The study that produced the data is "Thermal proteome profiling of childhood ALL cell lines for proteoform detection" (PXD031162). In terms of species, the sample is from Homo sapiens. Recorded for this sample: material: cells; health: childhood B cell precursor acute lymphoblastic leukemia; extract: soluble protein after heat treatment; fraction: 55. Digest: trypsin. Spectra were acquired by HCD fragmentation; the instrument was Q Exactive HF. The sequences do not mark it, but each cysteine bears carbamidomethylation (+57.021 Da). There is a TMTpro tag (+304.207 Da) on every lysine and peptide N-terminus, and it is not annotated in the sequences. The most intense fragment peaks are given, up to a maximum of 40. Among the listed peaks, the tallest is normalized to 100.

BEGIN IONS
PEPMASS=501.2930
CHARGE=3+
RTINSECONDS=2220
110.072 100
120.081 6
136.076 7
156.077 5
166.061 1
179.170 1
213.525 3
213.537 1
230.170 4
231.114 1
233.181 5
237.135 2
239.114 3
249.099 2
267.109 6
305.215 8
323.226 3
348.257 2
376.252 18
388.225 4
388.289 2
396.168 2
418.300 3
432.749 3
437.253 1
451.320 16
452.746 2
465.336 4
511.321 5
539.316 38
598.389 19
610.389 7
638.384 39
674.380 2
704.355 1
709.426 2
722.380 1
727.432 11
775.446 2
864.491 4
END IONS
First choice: AYVHEFK (prob. 0.99)
Mods: only the fixed ones | Chemical formula: C59[13C]14H110N12[15N]4O17 | Calculated mass: 1500.8586 Da | Precursor error: -0.9 ppm | Backbone bonds with an ion: 6 of 6 | From protein: Aminopeptidase B (RNPEP, Q9H4A4) | Protein's organism: Homo sapiens | Residues whose order the peaks leave open: none
Peaks accounted for:
H immonium: 110.072
b3: 638.384
b2: 539.316
y2: 598.389
b1: 376.252
y1: 451.320
y3: 727.432
whole tag: 305.215
Y immonium: 136.076
a3: 610.389
int. HE: 267.109
F immonium: 120.081
a2: 511.321
y4: 864.491
b4++: 388.225
int. HE-CO: 239.114
y4++: 432.749
b5++: 452.746
y3-H2O: 709.426
a1: 348.257
int. HE-H2O: 249.099
int. VH: 237.135
b4: 775.446